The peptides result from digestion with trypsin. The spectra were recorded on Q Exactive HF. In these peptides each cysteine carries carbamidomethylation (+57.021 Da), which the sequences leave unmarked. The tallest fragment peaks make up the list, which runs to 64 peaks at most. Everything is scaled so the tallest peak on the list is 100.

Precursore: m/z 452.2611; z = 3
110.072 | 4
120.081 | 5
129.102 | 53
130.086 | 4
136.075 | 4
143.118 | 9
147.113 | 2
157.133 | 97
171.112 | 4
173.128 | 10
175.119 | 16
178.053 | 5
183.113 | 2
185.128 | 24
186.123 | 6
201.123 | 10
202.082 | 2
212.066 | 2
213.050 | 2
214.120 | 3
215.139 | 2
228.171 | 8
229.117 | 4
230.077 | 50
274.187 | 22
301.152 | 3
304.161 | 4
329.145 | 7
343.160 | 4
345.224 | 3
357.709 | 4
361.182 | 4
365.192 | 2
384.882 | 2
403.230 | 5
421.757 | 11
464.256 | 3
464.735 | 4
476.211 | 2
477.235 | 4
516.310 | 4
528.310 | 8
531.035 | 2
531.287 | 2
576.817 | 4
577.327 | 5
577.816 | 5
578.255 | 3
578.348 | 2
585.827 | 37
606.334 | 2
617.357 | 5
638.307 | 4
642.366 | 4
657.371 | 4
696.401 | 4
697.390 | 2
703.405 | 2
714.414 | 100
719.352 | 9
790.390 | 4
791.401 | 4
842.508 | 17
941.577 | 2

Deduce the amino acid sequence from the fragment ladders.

A precursor at m/z 452.2611 with charge 3+ means a neutral mass of 1353.761 Da.

With water plus a proton (19.018) as the starting point, the y ladder from the C-terminus reads:
y1 175.119: +156.101 = R
y2 274.187: +99.068 = V
y3 403.230: +129.043 = E
y4 516.310: +113.080 = L/I
y5 617.357: +101.047 = T
y6 714.414: +97.057 = P
y7 842.508: +128.094 = K
y8 941.577: +99.069 = V
Last y ion to whole peptide (MH+): 413.19 = a gap of unknown composition

From these steps alone: {413.19}VKPTLEVR. L = Leu or Ile.

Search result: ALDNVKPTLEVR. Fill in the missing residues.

The gap of 413.19 is ALDN, calculated 413.191.
Total: 1353.762 Da calculated, 1353.761 Da from the precursor.

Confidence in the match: secure
Peak identities: 714.414: y6; 157.133: a2; 230.077: internal-DN; 585.827: y10(2+); 185.128: b2; 274.187: y2; 842.508: y7; 175.119: y1; 421.757: y7(2+); 201.123: internal-LD-CO; 528.310: y9(2+); 228.171: internal-VK; 329.145: internal-DNV; 186.123: internal-NV-CO; 403.230: y3; 617.357: y5; 642.366: y11(2+); 516.310: y4; 357.709: y6(2+); 696.401: y6-H2O; 343.160: internal-LDN; 229.117: internal-LD; 576.817: y10-H2O(2+); 214.120: internal-NV; 697.390: y6-NH3; 941.577: y8; 215.139: internal-TL; 202.082: internal-DN-CO